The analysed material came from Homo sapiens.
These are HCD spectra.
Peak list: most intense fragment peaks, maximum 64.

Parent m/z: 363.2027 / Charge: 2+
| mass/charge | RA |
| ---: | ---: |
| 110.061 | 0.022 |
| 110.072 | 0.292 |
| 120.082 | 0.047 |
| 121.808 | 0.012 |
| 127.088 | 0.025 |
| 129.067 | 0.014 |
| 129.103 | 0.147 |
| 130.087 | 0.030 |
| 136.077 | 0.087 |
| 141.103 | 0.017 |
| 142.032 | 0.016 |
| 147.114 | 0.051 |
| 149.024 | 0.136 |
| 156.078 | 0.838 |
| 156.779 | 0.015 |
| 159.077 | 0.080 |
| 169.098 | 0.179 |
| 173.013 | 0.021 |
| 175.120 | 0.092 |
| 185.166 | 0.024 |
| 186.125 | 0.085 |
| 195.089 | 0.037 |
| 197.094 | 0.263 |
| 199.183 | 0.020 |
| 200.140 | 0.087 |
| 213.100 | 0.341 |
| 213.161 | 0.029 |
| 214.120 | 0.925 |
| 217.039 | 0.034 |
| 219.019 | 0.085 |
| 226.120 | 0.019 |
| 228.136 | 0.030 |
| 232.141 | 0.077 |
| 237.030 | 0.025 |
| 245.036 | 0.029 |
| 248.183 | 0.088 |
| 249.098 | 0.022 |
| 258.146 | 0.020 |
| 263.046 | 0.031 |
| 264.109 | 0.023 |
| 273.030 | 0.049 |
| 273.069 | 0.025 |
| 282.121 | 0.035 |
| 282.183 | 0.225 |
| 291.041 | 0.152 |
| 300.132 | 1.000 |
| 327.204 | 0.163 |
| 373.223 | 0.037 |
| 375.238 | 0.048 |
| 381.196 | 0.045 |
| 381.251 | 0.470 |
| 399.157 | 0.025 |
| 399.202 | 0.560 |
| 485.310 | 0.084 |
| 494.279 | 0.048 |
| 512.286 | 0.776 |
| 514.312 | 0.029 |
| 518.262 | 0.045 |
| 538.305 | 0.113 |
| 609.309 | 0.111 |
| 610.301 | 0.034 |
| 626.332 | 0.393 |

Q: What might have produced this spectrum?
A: VNLVSGH (confidence 0.99)

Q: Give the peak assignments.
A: immonium H (110.072) | y_1 (156.078) | int(LV-CO) (185.166) | a_2 (186.125) | y_2-H2O (195.089) | b_2-NH3 (197.094) | int(NL-CO) (200.140) | y_2 (213.100) | int(LV) (213.161) | b_2 (214.120) | int(NL) (228.136) | y_3-H2O (282.121) | y_3 (300.132) | b_3 (327.204) | y_4 (399.202) | y_5-H2O (494.279) | y_5 (512.286) | y_6-NH3 (609.309) | y_6 (626.332)

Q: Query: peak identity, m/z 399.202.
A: The ion y_4 gives the peak at m/z 399.202; it corresponds to the last 4 residues (VSGH), charge 1+.

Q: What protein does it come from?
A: DDB1- and CUL4-associated factor 7 (DCAF7, P61962), residues 159 to 165.

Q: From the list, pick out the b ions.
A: b2 and b3.